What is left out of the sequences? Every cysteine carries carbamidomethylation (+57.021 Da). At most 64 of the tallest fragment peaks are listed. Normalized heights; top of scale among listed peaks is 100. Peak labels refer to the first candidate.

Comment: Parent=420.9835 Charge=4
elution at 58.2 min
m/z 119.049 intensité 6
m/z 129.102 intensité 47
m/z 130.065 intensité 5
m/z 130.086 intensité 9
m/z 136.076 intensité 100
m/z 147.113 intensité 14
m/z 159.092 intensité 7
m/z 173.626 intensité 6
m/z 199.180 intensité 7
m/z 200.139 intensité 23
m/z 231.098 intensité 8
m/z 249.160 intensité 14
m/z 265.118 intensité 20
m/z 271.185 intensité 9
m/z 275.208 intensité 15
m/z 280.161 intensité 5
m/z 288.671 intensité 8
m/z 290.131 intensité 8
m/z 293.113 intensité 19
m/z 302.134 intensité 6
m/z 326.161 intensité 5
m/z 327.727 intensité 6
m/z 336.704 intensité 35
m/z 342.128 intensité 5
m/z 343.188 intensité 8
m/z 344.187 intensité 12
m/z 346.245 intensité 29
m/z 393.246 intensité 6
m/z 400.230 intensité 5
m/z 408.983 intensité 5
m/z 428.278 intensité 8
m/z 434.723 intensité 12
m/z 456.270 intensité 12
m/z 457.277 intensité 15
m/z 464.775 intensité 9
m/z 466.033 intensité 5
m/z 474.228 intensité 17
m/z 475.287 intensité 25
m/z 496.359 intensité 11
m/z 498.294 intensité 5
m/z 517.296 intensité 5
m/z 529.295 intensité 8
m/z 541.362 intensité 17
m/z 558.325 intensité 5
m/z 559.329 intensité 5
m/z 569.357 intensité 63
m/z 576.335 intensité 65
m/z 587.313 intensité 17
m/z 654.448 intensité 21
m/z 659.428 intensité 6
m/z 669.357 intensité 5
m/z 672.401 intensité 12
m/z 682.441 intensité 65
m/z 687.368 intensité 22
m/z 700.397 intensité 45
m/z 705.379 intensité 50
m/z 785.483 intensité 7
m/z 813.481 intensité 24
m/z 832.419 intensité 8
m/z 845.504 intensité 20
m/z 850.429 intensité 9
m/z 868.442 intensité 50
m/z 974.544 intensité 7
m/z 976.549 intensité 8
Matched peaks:
147.113 → y(1)
275.208 → y(2)
346.245 → y(3)
173.626 → y(3)^2
475.287 → y(4)
576.335 → y(5)
288.671 → y(5)^2
705.379 → y(6)
868.442 → y(7)
434.723 → y(7)^2
517.296 → y(12)^3
474.228 → b(3)
587.313 → b(4)
700.397 → b(5)
813.481 → b(6)
976.549 → b(7)
129.102 → y(1)-18
130.086 → y(1)-17
457.277 → y(4)-18
558.325 → y(5)-18
280.161 → y(5)-17^2
687.368 → y(6)-18
344.187 → y(6)-18^2
850.429 → y(7)-18
290.131 → a(2)
672.401 → a(5)
785.483 → a(6)
200.139 → internal AK
231.098 → internal ET
265.118 → internal YE-28
293.113 → internal YE
302.134 → internal TEA
343.188 → internal WR
456.270 → internal WRL
496.359 → internal RLLI
569.357 → internal WRLL
136.076 → Y immonium
159.092 → W immonium
Proposed peptides:
1. MWRLLIYETEAKK: confident, 99%
Chemical formula: C78H125N19O20S
Theoretical neutral mass: 1679.9069 Da
Error: -1.2 ppm
Intensity explained: 74%
Protein match: RNA-binding protein 25 (RBM25, P49756)
Organism: Homo sapiens
Precursor neutral mass: 1679.905 Da

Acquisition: Material from Homo sapiens was analysed. The sample: strain: U2OS; treatment: hydroxyurea; time: 24 h; extract: His10-SUMO-2 conjugate purification (denaturing). Protein cleavage by trypsin. Which fragmentation method? HCD.